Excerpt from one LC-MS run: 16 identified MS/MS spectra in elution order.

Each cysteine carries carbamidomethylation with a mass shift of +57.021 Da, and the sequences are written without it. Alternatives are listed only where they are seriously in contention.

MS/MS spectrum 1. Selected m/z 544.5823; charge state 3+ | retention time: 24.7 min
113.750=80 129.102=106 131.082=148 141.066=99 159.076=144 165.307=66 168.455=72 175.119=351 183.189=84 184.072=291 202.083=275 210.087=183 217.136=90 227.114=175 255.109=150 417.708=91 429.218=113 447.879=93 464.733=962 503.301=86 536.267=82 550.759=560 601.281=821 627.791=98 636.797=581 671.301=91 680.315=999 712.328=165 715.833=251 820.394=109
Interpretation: GGSASATGDAGAPADRDR
Certainty: 0.90
Competing matches: nothing close
Calculated monoisotopic mass: 1630.7295 Da
Annotated peaks:
113.750=80 [unassigned] 129.102=106 [unassigned] 131.082=148 [internal-SA-CO] 141.066=99 [internal-SA-H2O] 159.076=144 [internal-SA] 165.307=66 [unassigned] 168.455=72 [unassigned] 175.119=351 [y1] 183.189=84 [unassigned] 184.072=291 [b3-H2O] 202.083=275 [b3] 210.087=183 [unassigned] 217.136=90 [unassigned] 227.114=175 [unassigned] 255.109=150 [b4-H2O] 417.708=91 [unassigned] 429.218=113 [y8++] 447.879=93 [unassigned] 464.733=962 [y9++] 503.301=86 [unassigned] 536.267=82 [unassigned] 550.759=560 [y11++] 601.281=821 [y12++] 627.791=98 [y13-H2O++] 636.797=581 [y13++] 671.301=91 [y14-H2O++] 680.315=999 [y14++] 712.328=165 [y6-NH3] 715.833=251 [y15++] 820.394=109 [unassigned]

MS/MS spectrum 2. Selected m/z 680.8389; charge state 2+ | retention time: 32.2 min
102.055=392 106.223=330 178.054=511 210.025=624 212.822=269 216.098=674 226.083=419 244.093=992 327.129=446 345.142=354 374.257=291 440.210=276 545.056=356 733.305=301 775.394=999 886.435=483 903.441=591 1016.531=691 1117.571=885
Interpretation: NETLQSENNALK
Certainty: 0.90
Competing matches: nothing close
Calculated monoisotopic mass: 1359.6630 Da
Annotated peaks:
102.055=392 [imm(E)] 106.223=330 [unassigned] 178.054=511 [unassigned] 210.025=624 [unassigned] 212.822=269 [unassigned] 216.098=674 [a2] 226.083=419 [b2-H2O] 244.093=992 [b2] 327.129=446 [b3-H2O] 345.142=354 [b3] 374.257=291 [unassigned] 440.210=276 [b4-H2O] 545.056=356 [unassigned] 733.305=301 [unassigned] 775.394=999 [y7] 886.435=483 [y8-NH3] 903.441=591 [y8] 1016.531=691 [y9] 1117.571=885 [y10]

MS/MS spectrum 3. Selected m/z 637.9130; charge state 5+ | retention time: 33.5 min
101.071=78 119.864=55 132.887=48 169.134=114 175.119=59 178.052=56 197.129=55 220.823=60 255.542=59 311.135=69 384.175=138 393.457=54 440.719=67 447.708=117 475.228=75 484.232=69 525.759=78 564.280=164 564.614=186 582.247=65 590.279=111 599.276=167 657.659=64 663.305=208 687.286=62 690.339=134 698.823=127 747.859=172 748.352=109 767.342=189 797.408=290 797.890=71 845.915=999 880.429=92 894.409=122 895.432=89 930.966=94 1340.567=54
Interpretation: HRTENEISTEQAVPVDTLRDPQHDNQR
Certainty: 0.90
Competing matches: nothing close
Calculated monoisotopic mass: 3184.5246 Da
Annotated peaks:
101.071=78 [imm(Q)] 119.864=55 [unassigned] 132.887=48 [unassigned] 169.134=114 [internal-VP-CO] 175.119=59 [y1] 178.052=56 [unassigned] 197.129=55 [internal-VP] 220.823=60 [unassigned] 255.542=59 [unassigned] 311.135=69 [b5-NH3++] 384.175=138 [b6++] 393.457=54 [unassigned] 440.719=67 [b7++] 447.708=117 [y7++] 475.228=75 [b8-H2O++] 484.232=69 [b8++] 525.759=78 [unassigned] 564.280=164 [y14+++] 564.614=186 [b15+++] 582.247=65 [unassigned] 590.279=111 [b10-H2O++] 599.276=167 [b10++] 657.659=64 [unassigned] 663.305=208 [b11++] 687.286=62 [unassigned] 690.339=134 [y11++] 698.823=127 [b12++] 747.859=172 [y12++] 748.352=109 [b13++] 767.342=189 [b6] 797.408=290 [unassigned] 797.890=71 [unassigned] 845.915=999 [y14++] 880.429=92 [b7] 894.409=122 [y7] 895.432=89 [unassigned] 930.966=94 [y16++] 1340.567=54 [unassigned]

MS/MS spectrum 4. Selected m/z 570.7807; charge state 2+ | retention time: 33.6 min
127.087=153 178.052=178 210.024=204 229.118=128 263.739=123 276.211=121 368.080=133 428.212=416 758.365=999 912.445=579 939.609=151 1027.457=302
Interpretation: IDGPPEEVER
Certainty: 0.90
Competing matches: nothing close
Calculated monoisotopic mass: 1139.5459 Da
Annotated peaks:
127.087=153 [unassigned] 178.052=178 [unassigned] 210.024=204 [unassigned] 229.118=128 [b2] 263.739=123 [unassigned] 276.211=121 [unassigned] 368.080=133 [unassigned] 428.212=416 [y7++] 758.365=999 [y6] 912.445=579 [y8] 939.609=151 [unassigned] 1027.457=302 [y9]

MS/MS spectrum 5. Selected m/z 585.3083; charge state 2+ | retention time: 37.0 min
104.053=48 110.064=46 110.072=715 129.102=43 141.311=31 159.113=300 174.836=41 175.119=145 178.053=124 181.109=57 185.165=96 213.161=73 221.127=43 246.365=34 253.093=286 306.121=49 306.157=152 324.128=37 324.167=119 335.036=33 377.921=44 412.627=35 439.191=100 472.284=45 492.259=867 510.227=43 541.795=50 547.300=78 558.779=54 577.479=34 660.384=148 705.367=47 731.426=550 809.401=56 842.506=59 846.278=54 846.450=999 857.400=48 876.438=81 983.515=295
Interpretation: SVHDALCIVR
Certainty: 0.99
Competing matches: nothing close
Calculated monoisotopic mass: 1168.6023 Da
Annotated peaks:
104.053=48 [unassigned] 110.064=46 [unassigned] 110.072=715 [imm(H)] 129.102=43 [unassigned] 141.311=31 [unassigned] 159.113=300 [a2] 174.836=41 [unassigned] 175.119=145 [y1] 178.053=124 [unassigned] 181.109=57 [unassigned] 185.165=96 [internal-IV-CO] 213.161=73 [internal-IV] 221.127=43 [unassigned] 246.365=34 [unassigned] 253.093=286 [internal-HD] 306.121=49 [unassigned] 306.157=152 [b3-H2O] 324.128=37 [internal-HDA] 324.167=119 [b3] 335.036=33 [unassigned] 377.921=44 [unassigned] 412.627=35 [unassigned] 439.191=100 [b4] 472.284=45 [unassigned] 492.259=867 [y8++] 510.227=43 [b5] 541.795=50 [y9++] 547.300=78 [y4] 558.779=54 [unassigned] 577.479=34 [unassigned] 660.384=148 [y5] 705.367=47 [unassigned] 731.426=550 [y6] 809.401=56 [unassigned] 842.506=59 [unassigned] 846.278=54 [unassigned] 846.450=999 [y7] 857.400=48 [unassigned] 876.438=81 [unassigned] 983.515=295 [y8]

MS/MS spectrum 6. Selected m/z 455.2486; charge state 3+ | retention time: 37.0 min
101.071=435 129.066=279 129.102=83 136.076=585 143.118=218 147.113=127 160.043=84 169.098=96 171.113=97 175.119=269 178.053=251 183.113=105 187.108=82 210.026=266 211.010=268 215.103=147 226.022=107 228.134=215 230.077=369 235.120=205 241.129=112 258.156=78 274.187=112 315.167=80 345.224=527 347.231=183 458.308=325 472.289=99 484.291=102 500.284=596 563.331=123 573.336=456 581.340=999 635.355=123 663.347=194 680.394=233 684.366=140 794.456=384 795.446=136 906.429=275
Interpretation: TRIEYQDIAVR
Certainty: 0.99
Competing matches: nothing close
Calculated monoisotopic mass: 1362.7256 Da
Annotated peaks:
101.071=435 [imm(Q)] 129.066=279 [unassigned] 129.102=83 [unassigned] 136.076=585 [imm(Y)] 143.118=218 [unassigned] 147.113=127 [unassigned] 160.043=84 [unassigned] 169.098=96 [unassigned] 171.113=97 [unassigned] 175.119=269 [y1] 178.053=251 [unassigned] 183.113=105 [unassigned] 187.108=82 [unassigned] 210.026=266 [unassigned] 211.010=268 [unassigned] 215.103=147 [unassigned] 226.022=107 [unassigned] 228.134=215 [unassigned] 230.077=369 [unassigned] 235.120=205 [unassigned] 241.129=112 [b2-NH3] 258.156=78 [b2] 274.187=112 [y2] 315.167=80 [unassigned] 345.224=527 [y3] 347.231=183 [unassigned] 458.308=325 [y4] 472.289=99 [a4] 484.291=102 [unassigned] 500.284=596 [b4] 563.331=123 [unassigned] 573.336=456 [y5] 581.340=999 [unassigned] 635.355=123 [a5] 663.347=194 [b5] 680.394=233 [unassigned] 684.366=140 [y6-NH3] 794.456=384 [unassigned] 795.446=136 [unassigned] 906.429=275 [b7]

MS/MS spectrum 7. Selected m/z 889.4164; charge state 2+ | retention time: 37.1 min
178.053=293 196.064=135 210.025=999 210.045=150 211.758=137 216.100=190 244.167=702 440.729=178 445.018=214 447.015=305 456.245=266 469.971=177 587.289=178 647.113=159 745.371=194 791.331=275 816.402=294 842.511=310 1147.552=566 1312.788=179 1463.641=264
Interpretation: QSVSDNPSFATSTPDPK
Certainty: 0.90
Competing matches: nothing close
Calculated monoisotopic mass: 1776.8166 Da
Annotated peaks:
178.053=293 [unassigned] 196.064=135 [unassigned] 210.025=999 [unassigned] 210.045=150 [unassigned] 211.758=137 [unassigned] 216.100=190 [b2] 244.167=702 [y2] 440.729=178 [unassigned] 445.018=214 [unassigned] 447.015=305 [unassigned] 456.245=266 [y4] 469.971=177 [unassigned] 587.289=178 [unassigned] 647.113=159 [unassigned] 745.371=194 [y7] 791.331=275 [unassigned] 816.402=294 [y8] 842.511=310 [unassigned] 1147.552=566 [y11] 1312.788=179 [unassigned] 1463.641=264 [y14]

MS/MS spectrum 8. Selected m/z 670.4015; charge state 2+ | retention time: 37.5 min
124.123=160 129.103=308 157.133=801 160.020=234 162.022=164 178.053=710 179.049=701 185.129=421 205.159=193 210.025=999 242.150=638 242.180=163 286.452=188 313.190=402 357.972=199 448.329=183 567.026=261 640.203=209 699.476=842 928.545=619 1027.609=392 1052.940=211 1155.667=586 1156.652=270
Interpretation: ALGAVNDPTLLKK
Certainty: 0.90
Competing matches: nothing close
Calculated monoisotopic mass: 1338.7871 Da
Annotated peaks:
124.123=160 [unassigned] 129.103=308 [y1-H2O] 157.133=801 [a2] 160.020=234 [unassigned] 162.022=164 [unassigned] 178.053=710 [unassigned] 179.049=701 [unassigned] 185.129=421 [b2] 205.159=193 [unassigned] 210.025=999 [unassigned] 242.150=638 [b3] 242.180=163 [unassigned] 286.452=188 [unassigned] 313.190=402 [b4] 357.972=199 [unassigned] 448.329=183 [unassigned] 567.026=261 [unassigned] 640.203=209 [unassigned] 699.476=842 [y6] 928.545=619 [y8] 1027.609=392 [y9] 1052.940=211 [unassigned] 1155.667=586 [y11] 1156.652=270 [unassigned]

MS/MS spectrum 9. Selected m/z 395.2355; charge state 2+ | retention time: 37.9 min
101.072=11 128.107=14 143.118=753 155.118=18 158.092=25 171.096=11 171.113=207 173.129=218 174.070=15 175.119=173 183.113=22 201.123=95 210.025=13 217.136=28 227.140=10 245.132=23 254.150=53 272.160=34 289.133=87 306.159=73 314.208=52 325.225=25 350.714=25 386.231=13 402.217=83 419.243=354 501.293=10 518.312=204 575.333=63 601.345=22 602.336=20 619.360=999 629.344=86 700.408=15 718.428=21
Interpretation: AVTVLMR
Certainty: 0.99
Competing matches: nothing close
Calculated monoisotopic mass: 788.4578 Da
Annotated peaks:
101.072=11 [unassigned] 128.107=14 [unassigned] 143.118=753 [a2] 155.118=18 [unassigned] 158.092=25 [y1-NH3] 171.096=11 [unassigned] 171.113=207 [b2] 173.129=218 [internal-VT-CO] 174.070=15 [unassigned] 175.119=173 [y1] 183.113=22 [internal-VT-H2O] 201.123=95 [internal-VT] 210.025=13 [unassigned] 217.136=28 [internal-LM-CO] 227.140=10 [unassigned] 245.132=23 [internal-LM] 254.150=53 [b3-H2O] 272.160=34 [b3] 289.133=87 [y2-NH3] 306.159=73 [y2] 314.208=52 [internal-TVL] 325.225=25 [unassigned] 350.714=25 [y6-H2O++] 386.231=13 [precursor-H2O++] 402.217=83 [y3-NH3] 419.243=354 [y3] 501.293=10 [unassigned] 518.312=204 [y4] 575.333=63 [unassigned] 601.345=22 [y5-H2O] 602.336=20 [y5-NH3] 619.360=999 [y5] 629.344=86 [unassigned] 700.408=15 [unassigned] 718.428=21 [y6]

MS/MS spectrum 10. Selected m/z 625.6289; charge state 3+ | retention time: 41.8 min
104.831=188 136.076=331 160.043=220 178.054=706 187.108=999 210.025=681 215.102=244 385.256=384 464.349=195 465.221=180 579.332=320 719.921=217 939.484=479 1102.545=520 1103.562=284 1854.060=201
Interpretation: DVTEDNVYTCVGHPLR
Certainty: 0.90
Competing matches: nothing close
Calculated monoisotopic mass: 1873.8629 Da
Annotated peaks:
104.831=188 [unassigned] 136.076=331 [imm(Y)] 160.043=220 [unassigned] 178.054=706 [unassigned] 187.108=999 [a2] 210.025=681 [unassigned] 215.102=244 [b2] 385.256=384 [y3] 464.349=195 [unassigned] 465.221=180 [unassigned] 579.332=320 [y5] 719.921=217 [unassigned] 939.484=479 [y8] 1102.545=520 [y9] 1103.562=284 [unassigned] 1854.060=201 [unassigned]

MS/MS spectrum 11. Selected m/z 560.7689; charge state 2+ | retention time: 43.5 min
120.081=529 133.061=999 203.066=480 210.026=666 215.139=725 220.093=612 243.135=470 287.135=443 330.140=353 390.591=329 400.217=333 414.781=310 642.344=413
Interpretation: EIITNAMQSN
Certainty: 0.90
Competing matches: nothing close
Calculated monoisotopic mass: 1119.5230 Da
Annotated peaks:
120.081=529 [unassigned] 133.061=999 [y1] 203.066=480 [y2-NH3] 210.026=666 [unassigned] 215.139=725 [a2] 220.093=612 [y2] 243.135=470 [b2] 287.135=443 [internal-TNA] 330.140=353 [y3-H2O] 390.591=329 [unassigned] 400.217=333 [internal-ITNA] 414.781=310 [unassigned] 642.344=413 [b6]

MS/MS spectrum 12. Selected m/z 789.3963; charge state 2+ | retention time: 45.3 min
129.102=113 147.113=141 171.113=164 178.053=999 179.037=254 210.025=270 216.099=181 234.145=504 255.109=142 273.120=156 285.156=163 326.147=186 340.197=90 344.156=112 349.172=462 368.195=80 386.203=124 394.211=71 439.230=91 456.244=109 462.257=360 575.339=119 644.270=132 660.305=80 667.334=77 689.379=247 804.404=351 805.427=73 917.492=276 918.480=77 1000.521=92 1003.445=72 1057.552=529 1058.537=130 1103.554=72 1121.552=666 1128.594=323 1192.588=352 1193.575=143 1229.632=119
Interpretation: IGNTAGM(ox)IDNIIDSK
Certainty: 0.98
Competing matches: nothing close
Calculated monoisotopic mass: 1576.7767 Da
Annotated peaks:
129.102=113 [y1-H2O] 147.113=141 [y1] 171.113=164 [b2] 178.053=999 [unassigned] 179.037=254 [unassigned] 210.025=270 [unassigned] 216.099=181 [internal-NT] 234.145=504 [y2] 255.109=142 [internal-GNT-H2O] 273.120=156 [internal-GNT] 285.156=163 [b3] 326.147=186 [unassigned] 340.197=90 [unassigned] 344.156=112 [internal-GNTA] 349.172=462 [y3] 368.195=80 [b4-H2O] 386.203=124 [b4] 394.211=71 [unassigned] 439.230=91 [b5-H2O] 456.244=109 [internal-IDNI] 462.257=360 [y4] 575.339=119 [y5] 644.270=132 [b7-NH3] 660.305=80 [unassigned] 667.334=77 [unassigned] 689.379=247 [y6] 804.404=351 [y7] 805.427=73 [unassigned] 917.492=276 [y8] 918.480=77 [unassigned] 1000.521=92 [unassigned] 1003.445=72 [b10] 1057.552=529 [y10-CH4SO] 1058.537=130 [unassigned] 1103.554=72 [unassigned] 1121.552=666 [y10] 1128.594=323 [y11-CH4SO] 1192.588=352 [y11] 1193.575=143 [unassigned] 1229.632=119 [y12-CH4SO]

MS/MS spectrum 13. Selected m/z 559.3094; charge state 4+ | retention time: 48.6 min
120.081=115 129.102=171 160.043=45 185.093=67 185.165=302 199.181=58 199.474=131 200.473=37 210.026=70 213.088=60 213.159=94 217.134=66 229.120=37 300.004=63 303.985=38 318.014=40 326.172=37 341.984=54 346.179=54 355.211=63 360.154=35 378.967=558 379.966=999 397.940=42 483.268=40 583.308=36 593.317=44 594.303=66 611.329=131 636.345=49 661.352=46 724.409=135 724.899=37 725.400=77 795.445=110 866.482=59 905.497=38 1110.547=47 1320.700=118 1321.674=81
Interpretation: VLDPFTIKPLDEAAIQQHAK
Certainty: 0.99
Competing matches: nothing close
Calculated monoisotopic mass: 2233.2107 Da
Annotated peaks:
120.081=115 [imm(F)] 129.102=171 [y1-H2O] 160.043=45 [unassigned] 185.093=67 [unassigned] 185.165=302 [a2] 199.181=58 [unassigned] 199.474=131 [unassigned] 200.473=37 [unassigned] 210.026=70 [unassigned] 213.088=60 [unassigned] 213.159=94 [b2] 217.134=66 [unassigned] 229.120=37 [unassigned] 300.004=63 [unassigned] 303.985=38 [unassigned] 318.014=40 [unassigned] 326.172=37 [internal-LDP] 341.984=54 [unassigned] 346.179=54 [internal-PFT] 355.211=63 [y3] 360.154=35 [internal-DPF] 378.967=558 [unassigned] 379.966=999 [unassigned] 397.940=42 [unassigned] 483.268=40 [y4] 583.308=36 [unassigned] 593.317=44 [unassigned] 594.303=66 [y5-NH3] 611.329=131 [y5] 636.345=49 [y17+++] 661.352=46 [unassigned] 724.409=135 [y6] 724.899=37 [y13++] 725.400=77 [unassigned] 795.445=110 [y7] 866.482=59 [y8] 905.497=38 [y16++] 1110.547=47 [y10] 1320.700=118 [y12] 1321.674=81 [unassigned]

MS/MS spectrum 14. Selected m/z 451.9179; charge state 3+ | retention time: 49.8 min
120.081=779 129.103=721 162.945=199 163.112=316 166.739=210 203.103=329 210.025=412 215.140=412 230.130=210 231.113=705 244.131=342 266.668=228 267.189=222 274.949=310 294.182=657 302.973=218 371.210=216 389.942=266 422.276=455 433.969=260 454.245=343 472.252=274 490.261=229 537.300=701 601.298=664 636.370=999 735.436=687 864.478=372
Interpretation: QFLTEVVDKFK
Certainty: 0.99
Competing matches: nothing close
Calculated monoisotopic mass: 1352.7340 Da
Annotated peaks:
120.081=779 [imm(F)] 129.103=721 [y1-H2O] 162.945=199 [unassigned] 163.112=316 [unassigned] 166.739=210 [unassigned] 203.103=329 [unassigned] 210.025=412 [unassigned] 215.140=412 [internal-LT] 230.130=210 [unassigned] 231.113=705 [unassigned] 244.131=342 [unassigned] 266.668=228 [unassigned] 267.189=222 [unassigned] 274.949=310 [unassigned] 294.182=657 [y2] 302.973=218 [unassigned] 371.210=216 [b3-H2O] 389.942=266 [unassigned] 422.276=455 [y3] 433.969=260 [unassigned] 454.245=343 [unassigned] 472.252=274 [b4-H2O] 490.261=229 [b4] 537.300=701 [y4] 601.298=664 [b5-H2O] 636.370=999 [y5] 735.436=687 [y6] 864.478=372 [y7]

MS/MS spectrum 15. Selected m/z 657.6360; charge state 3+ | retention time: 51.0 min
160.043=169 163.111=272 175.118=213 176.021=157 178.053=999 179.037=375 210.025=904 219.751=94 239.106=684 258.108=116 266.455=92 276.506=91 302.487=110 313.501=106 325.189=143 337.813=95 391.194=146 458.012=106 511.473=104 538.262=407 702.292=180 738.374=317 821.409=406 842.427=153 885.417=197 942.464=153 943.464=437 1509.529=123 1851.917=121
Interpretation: QDLGQCPSTVM(ox)SLFTDR
Certainty: 0.90
Competing matches: nothing close
Calculated monoisotopic mass: 1969.8874 Da
Annotated peaks:
160.043=169 [unassigned] 163.111=272 [unassigned] 175.118=213 [y1] 176.021=157 [unassigned] 178.053=999 [unassigned] 179.037=375 [unassigned] 210.025=904 [unassigned] 219.751=94 [unassigned] 239.106=684 [unassigned] 258.108=116 [unassigned] 266.455=92 [unassigned] 276.506=91 [unassigned] 302.487=110 [unassigned] 313.501=106 [unassigned] 325.189=143 [unassigned] 337.813=95 [unassigned] 391.194=146 [y3] 458.012=106 [unassigned] 511.473=104 [unassigned] 538.262=407 [y4] 702.292=180 [b6] 738.374=317 [y6] 821.409=406 [unassigned] 842.427=153 [unassigned] 885.417=197 [y7] 942.464=153 [unassigned] 943.464=437 [unassigned] 1509.529=123 [unassigned] 1851.917=121 [unassigned]

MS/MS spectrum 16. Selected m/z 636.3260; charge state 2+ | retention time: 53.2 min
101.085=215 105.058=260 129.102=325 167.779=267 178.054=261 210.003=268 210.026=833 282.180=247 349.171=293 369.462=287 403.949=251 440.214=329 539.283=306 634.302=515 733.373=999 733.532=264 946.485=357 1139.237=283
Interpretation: (pyro)-QTLNVVDVASDK
Certainty: 0.90
Competing matches: nothing close
Calculated monoisotopic mass: 1270.6405 Da
Annotated peaks:
101.085=215 [unassigned] 105.058=260 [unassigned] 129.102=325 [y1-H2O] 167.779=267 [unassigned] 178.054=261 [unassigned] 210.003=268 [unassigned] 210.026=833 [unassigned] 282.180=247 [unassigned] 349.171=293 [y3] 369.462=287 [unassigned] 403.949=251 [unassigned] 440.214=329 [b4] 539.283=306 [b5] 634.302=515 [y6] 733.373=999 [y7] 733.532=264 [unassigned] 946.485=357 [y9] 1139.237=283 [unassigned]

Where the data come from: Digestion enzyme: trypsin. The spectra come from Q Exactive, and fragmentation was by HCD.